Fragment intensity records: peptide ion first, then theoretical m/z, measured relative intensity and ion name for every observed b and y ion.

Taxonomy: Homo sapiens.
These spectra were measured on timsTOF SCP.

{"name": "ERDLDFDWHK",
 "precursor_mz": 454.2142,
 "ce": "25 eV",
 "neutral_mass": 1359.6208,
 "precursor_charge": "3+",
 "peak_mz": [847.373,776.357,732.346,629.289,585.278,514.262,470.251,401.178,366.677,286.151,284.172],
 "rel_int": [56.4,61.8,58.4,100.0,55.7,63.8,84.6,61.1,69.8,70.5,65.1],
 "annotation": ["y6","b6","y5","b5","y4","b4","y3","b3","y5^2","b2","y2"]}

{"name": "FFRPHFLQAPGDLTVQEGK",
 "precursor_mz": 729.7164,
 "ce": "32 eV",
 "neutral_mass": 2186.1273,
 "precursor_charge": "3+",
 "peak_mz": [1144.605,1114.574,1073.568,1043.537,946.484,945.509,868.952,863.957,832.425,814.423,774.436,685.357,678.362,661.352,649.843,621.820,572.806,560.304,557.791,537.288,522.272,473.746,473.258,461.235,451.245,416.716,343.182,333.177],
 "rel_int": [48.4,20.8,20.8,19.7,22.2,21.5,25.8,30.8,25.1,36.5,22.9,22.6,41.9,26.5,58.8,37.6,100.0,18.6,30.5,46.9,65.2,16.8,40.5,30.8,17.6,43.7,41.2,28.3],
 "annotation": ["b9","y11","b8","y10","y9","b7","y16^2","b15^2","b6","b14^2","y7","b5","y13^2","y6","b11^2","y12^2","b9^2","y5","y11^2","b8^2","y10^2","y9^2","b7^2","y4","b3","b6^2","b5^2","y3"]}

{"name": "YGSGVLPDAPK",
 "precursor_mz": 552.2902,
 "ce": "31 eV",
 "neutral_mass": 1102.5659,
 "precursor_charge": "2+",
 "peak_mz": [957.468,940.510,883.488,860.415,796.456,739.435,640.366,577.298,527.282,464.214,430.230,365.146,315.203,308.124,244.166,221.092],
 "rel_int": [18.5,40.0,24.5,13.2,41.5,59.2,45.7,15.1,100.0,58.9,74.7,32.4,48.3,35.5,39.2,41.5],
 "annotation": ["b10","y10","y9","b9","y8","y7","y6","b6","y5","b5","y4","b4","y3","b3","y2","b2"]}

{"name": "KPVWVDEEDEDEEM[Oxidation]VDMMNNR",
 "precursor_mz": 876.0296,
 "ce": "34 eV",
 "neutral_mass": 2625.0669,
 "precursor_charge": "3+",
 "peak_mz": [1342.580,1227.553,1026.417,981.401,923.888,874.354,800.836,780.313,665.286,578.233,549.759,534.245,440.194,403.205],
 "rel_int": [24.8,40.9,32.2,53.7,64.5,15.4,83.9,54.3,63.8,59.1,63.8,34.2,100.0,67.8],
 "annotation": ["b11","b10","y8","b16^2","b15^2","b14^2","b13^2","y6","y5","y9^2","b9^2","y4","y7^2","y3"]}

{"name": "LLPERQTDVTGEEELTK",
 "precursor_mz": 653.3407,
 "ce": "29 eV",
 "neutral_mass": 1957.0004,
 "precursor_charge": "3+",
 "peak_mz": [1120.537,1052.573,1005.510,953.505,922.965,906.455,906.441,866.423,817.897,805.394,799.389,753.376,748.372,670.346,619.330,577.314,526.790,503.259,453.724,248.160,227.175],
 "rel_int": [9.4,21.6,22.1,25.7,12.0,21.1,46.6,100.0,20.4,41.0,20.1,29.8,14.0,20.4,53.2,23.4,29.8,66.7,29.3,32.8,23.7],
 "annotation": ["y10","b9","y9","b8","y16^2","b16^2","y8","y15^2","y14^2","y7","b14^2","y13^2","y6","b12^2","y5","b10^2","b9^2","y9^2","y8^2","y2","b2"]}

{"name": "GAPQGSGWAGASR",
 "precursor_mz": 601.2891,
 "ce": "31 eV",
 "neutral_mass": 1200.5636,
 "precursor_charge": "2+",
 "peak_mz": [940.427,848.401,791.379,704.347,555.252,390.210],
 "rel_int": [55.5,31.5,84.9,53.4,89.1,100.0],
 "annotation": ["b11","y9","y8","y7","b7","y4"]}

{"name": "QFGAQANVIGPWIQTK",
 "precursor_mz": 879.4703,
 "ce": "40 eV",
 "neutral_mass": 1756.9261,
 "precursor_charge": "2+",
 "peak_mz": [1226.689,1155.652,1041.609,942.541,929.484,829.457,816.400,772.435,717.331,603.289,532.251,489.303,404.193,376.219,333.156,276.134,248.160],
 "rel_int": [41.8,40.4,25.5,91.5,14.2,65.2,76.6,69.5,73.8,53.9,36.9,38.3,63.8,100.0,73.0,50.3,59.6],
 "annotation": ["y11","y10","y9","y8","b9","y7","b8","y6","b7","b6","b5","y4","b4","y3","b3","b2","y2"]}

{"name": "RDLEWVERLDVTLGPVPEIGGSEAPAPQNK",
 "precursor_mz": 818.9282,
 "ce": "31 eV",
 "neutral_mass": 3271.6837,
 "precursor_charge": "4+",
 "peak_mz": [1055.512,1053.055,998.490,941.469,940.007,841.947,813.436,725.394,697.849,654.357,584.801,486.267,471.238],
 "rel_int": [6.7,100.0,59.7,45.6,98.0,54.3,39.6,30.2,66.5,81.2,38.9,28.9,80.5],
 "annotation": ["y11","b18^2","y10","y9","b16^2","b14^2","b13^2","y7","y14^2","y6","y12^2","y4","y9^2"]}